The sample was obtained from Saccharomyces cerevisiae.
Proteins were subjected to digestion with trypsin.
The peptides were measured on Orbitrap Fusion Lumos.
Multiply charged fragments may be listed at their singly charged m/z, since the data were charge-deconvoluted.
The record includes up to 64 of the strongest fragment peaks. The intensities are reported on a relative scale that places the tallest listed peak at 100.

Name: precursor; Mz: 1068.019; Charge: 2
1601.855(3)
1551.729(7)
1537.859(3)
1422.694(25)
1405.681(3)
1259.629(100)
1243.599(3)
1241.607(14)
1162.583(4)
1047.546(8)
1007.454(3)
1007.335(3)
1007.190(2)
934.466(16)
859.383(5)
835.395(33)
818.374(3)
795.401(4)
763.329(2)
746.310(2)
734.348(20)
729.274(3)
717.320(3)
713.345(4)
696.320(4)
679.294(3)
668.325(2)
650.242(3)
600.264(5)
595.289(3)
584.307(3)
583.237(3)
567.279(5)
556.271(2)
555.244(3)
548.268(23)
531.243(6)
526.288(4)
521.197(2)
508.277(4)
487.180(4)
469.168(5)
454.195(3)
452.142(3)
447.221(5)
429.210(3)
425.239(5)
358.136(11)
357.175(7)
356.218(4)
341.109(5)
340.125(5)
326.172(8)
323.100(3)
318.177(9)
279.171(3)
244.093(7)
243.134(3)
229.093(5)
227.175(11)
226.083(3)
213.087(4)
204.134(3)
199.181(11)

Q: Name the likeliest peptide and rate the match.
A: ILENNEYPDIVTWTENGK
P(correct): 99%
Lower-ranked matches: nothing close

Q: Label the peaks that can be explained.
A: 1259.629 is y11, 835.395 is y7, 1422.694 is y12, 548.268 is y5, 734.348 is y6, 934.466 is y8, 1241.607 is y11-18, 199.181 is a2, 358.136 is int. ENN, 227.175 is b2, 318.177 is y3, 1047.546 is y9, 326.172 is int. PDI, 244.093 is int. EN, 357.175 is int. LEN, 1551.729 is y13, 531.243 is y5-17, 447.221 is y4, 859.383 is b7-17, 425.239 is int. PDIV, 340.125 is int. ENN-18, 567.279 is b5-17, 229.093 is int. NN, 696.320 is b6-17, 526.288 is int. PDIVT, 213.087 is int. PD, 713.345 is b6, 487.180 is int. ENNE, 1162.583 is y10, 356.218 is b3, 584.307 is b5, 717.320 is y6-17, 818.374 is y7-17, 1405.681 is y12-17, 204.134 is y2, 226.083 is int. EN-18, 429.210 is y4-18, 243.134 is int. LE, 521.197 is int. NNEY

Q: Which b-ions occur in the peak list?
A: b2, b3, b5 and b6.

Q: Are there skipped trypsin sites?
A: The peptide contains none.

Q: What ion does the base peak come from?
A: m/z 1259.629 = y11; the last 11 residues (PDIVTWTENGK), charge 1+.

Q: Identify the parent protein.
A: Transcription factor SKN7 (SKN7, P38889), residues 94 to 111.